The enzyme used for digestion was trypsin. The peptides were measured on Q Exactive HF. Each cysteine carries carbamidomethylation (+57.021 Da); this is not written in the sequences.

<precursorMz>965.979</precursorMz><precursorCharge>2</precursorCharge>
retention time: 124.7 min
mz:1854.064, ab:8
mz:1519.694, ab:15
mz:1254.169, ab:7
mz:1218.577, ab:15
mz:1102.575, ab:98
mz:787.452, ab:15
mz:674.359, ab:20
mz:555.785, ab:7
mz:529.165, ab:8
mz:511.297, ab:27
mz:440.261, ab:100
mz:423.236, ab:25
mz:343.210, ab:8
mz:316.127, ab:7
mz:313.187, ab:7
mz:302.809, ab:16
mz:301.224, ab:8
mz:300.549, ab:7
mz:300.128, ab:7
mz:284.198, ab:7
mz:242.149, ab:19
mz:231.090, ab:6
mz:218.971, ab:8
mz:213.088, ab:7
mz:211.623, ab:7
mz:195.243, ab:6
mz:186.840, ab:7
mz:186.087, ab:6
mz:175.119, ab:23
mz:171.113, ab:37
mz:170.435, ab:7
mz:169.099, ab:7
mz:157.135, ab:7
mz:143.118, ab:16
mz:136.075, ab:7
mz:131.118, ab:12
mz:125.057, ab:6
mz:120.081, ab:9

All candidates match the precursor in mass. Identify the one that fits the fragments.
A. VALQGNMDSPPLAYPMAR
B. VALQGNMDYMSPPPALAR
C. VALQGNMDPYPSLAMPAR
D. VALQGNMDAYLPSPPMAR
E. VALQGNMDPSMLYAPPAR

The answer is VALQGNMDPSMLYAPPAR, option E. Totals of matched b and y ions: 5 for A, 5 for B, 6 for C, 5 for D and 10 for E.

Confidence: 99%
Fragment assignments: 136.075 (Y immonium), 143.118 (a2), 169.099 (internal AP), 171.113 (b2), 175.119 (y1), 186.087 (internal QG), 213.088 (internal DP), 242.149 (internal LQ), 284.198 (b3), 300.128 (internal QGN), 313.187 (internal ALQ), 343.210 (y3), 423.236 (y4-NH3), 440.261 (y4), 511.297 (y5), 674.359 (y6), 787.452 (y7), 1102.575 (y10), 1519.694 (y14)